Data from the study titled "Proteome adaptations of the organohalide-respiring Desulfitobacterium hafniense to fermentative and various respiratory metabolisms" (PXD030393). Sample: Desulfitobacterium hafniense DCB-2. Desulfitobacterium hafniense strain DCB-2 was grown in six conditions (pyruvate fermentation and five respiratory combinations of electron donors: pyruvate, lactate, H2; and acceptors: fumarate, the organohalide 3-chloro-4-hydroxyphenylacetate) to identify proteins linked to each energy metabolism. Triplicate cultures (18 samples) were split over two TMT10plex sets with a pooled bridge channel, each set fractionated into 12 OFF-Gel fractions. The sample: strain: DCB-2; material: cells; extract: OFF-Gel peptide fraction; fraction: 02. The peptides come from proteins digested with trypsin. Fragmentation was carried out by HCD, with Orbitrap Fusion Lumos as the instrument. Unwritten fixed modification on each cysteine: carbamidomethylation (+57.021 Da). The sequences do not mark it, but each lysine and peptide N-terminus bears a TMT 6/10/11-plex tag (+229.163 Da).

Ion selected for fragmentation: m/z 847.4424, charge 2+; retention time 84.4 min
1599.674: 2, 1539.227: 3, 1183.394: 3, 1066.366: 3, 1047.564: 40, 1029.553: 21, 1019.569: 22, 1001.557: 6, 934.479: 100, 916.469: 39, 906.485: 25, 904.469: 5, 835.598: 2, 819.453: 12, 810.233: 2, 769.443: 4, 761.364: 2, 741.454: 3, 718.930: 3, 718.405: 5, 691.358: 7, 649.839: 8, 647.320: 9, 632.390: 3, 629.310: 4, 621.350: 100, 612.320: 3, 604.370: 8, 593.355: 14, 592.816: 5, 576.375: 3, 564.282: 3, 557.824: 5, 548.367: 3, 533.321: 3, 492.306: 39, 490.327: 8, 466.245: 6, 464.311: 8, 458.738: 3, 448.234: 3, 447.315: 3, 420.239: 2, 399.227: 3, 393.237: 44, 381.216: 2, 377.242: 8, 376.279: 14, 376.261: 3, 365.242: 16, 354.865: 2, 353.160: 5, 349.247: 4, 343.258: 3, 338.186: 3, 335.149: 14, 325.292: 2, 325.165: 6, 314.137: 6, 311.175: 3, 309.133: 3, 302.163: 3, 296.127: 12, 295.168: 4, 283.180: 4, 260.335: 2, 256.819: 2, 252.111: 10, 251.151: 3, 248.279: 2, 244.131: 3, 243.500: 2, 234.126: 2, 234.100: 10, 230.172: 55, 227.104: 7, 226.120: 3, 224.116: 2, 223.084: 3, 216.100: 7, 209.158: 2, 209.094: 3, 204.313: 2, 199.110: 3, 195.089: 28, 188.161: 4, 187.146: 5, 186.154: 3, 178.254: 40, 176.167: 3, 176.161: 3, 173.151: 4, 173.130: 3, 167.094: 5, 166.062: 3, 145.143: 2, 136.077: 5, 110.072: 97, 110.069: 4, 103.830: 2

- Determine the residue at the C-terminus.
  Y, tyrosine.

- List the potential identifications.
  YVEPESIHGGTLY, 99%

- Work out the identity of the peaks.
  110.072: Imm-H; 136.077: Imm-Y; 167.094: internal-HG-CO; 195.089: internal-HG; 199.110: internal-EP-CO; 209.094: internal-EP-H2O; 216.100: internal-GGT; 227.104: internal-EP; 230.172: intact tag; 251.151: internal-IH; 252.111: internal-HGG; 295.168: y2; 296.127: internal-PES-H2O; 314.137: internal-PES; 338.186: internal-SIH; 353.160: internal-HGGT; 365.242: a1; 393.237: b1; 464.311: a2; 492.306: b2; 564.282: internal-PESIH; 592.816: b8++; 593.355: a3; 612.320: b9-H2O++; 621.350: b3; 629.310: y6-H2O; 647.320: y6; 649.839: b10++; 691.358: b11-H2O++; 718.405: b4; 906.485: a6; 916.469: b6-H2O; 934.479: b6; 1019.569: a7; 1029.553: b7-H2O; 1047.564: b7

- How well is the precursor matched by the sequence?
  The deviation from the calculated m/z of 847.4354 is +8.3 ppm.

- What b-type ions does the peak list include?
  b1, b2, b3, b4, b6, b7, b8 and b10.

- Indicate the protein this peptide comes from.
  Prokaryotic membrane lipoprotein lipid attachment site profile (Dhaf_2543, B8FUF6), residues 333 to 345.

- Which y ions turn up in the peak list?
  y2 and y6.